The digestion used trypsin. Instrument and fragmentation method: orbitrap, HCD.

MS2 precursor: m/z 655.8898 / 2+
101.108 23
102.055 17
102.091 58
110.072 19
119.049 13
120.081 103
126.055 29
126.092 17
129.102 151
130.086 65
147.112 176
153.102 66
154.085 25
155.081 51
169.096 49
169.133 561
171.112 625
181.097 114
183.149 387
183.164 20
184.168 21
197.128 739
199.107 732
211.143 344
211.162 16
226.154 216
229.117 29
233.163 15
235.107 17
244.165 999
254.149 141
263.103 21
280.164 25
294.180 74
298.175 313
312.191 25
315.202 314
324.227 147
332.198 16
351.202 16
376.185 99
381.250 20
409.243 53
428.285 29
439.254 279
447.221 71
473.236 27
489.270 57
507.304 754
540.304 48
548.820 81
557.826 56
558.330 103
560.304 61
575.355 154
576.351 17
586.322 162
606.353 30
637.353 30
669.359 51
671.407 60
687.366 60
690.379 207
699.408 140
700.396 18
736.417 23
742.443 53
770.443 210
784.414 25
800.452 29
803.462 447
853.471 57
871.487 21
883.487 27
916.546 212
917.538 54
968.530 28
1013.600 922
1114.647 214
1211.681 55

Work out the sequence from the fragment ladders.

The precursor sits at m/z 655.8898 with charge 2+, so the neutral mass is 1309.765 Da.

y-ion series, C-terminus onward, starting at 19.018 (water plus a proton):
y1 147.112: +128.094 = K
y2 244.165: +97.053 = P
y3 315.202: +71.037 = A
y4 428.285: +113.083 = L/I
y5 575.355: +147.070 = F
y6 690.379: +115.024 = D
y7 803.462: +113.083 = L/I
y8 916.546: +113.084 = L/I
y9 1013.600: +97.054 = P
y10 1114.647: +101.047 = T
Step from the last y ion to MH+: 196.13 = a gap that fits P + V (order open)

The b-ion series, read from the N-terminus, with a start of 1.007 (one proton):
b2 197.128: +196.121 = a gap that fits P + V (order open)
b3 298.175: +101.047 = T
b ion 736.417: +438.242 = an unresolved gap
b ion 883.487: +147.070 = F

These singly charged ions give only part of the sequence: {196.121}TPLLDFLAPK. L = Leu or Ile.

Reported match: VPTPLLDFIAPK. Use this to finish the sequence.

196.121 = VP (calculated 196.121)
Its calculated mass is 1309.765 Da, and the precursor gives 1309.765.

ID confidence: 0.99
Explained peaks:
101.108 → Imm-K
120.081 → Imm-F
129.102 → y(1)-H2O
130.086 → y(1)-NH3
147.112 → y(1)
169.096 → AP internal
169.133 → a(2)
171.112 → PT-CO internal
181.097 → PT-H2O internal
183.149 → PL-CO internal
197.128 → b(2)
199.107 → PT internal
211.143 → PL internal
226.154 → y(2)-H2O
229.117 → LD internal
235.107 → DF-CO internal
244.165 → y(2)
263.103 → DF internal
280.164 → b(3)-H2O
294.180 → TPL-H2O internal
298.175 → b(3)
312.191 → TPL internal
315.202 → y(3)
324.227 → PLL internal
332.198 → FIA internal
376.185 → LDF internal
409.243 → PTPL internal
428.285 → y(4)
439.254 → PLLD internal
447.221 → DFIA internal
489.270 → LLDF internal
507.304 → y(9)++
548.820 → y(10)-H2O++
557.826 → y(10)++
558.330 → y(5)-NH3
575.355 → y(5)
586.322 → PLLDF internal
606.353 → y(11)++
637.353 → PTPLLD internal
690.379 → y(6)
699.408 → PLLDFI internal
736.417 → b(7)
803.462 → y(7)
883.487 → b(8)
916.546 → y(8)
1013.600 → y(9)
1114.647 → y(10)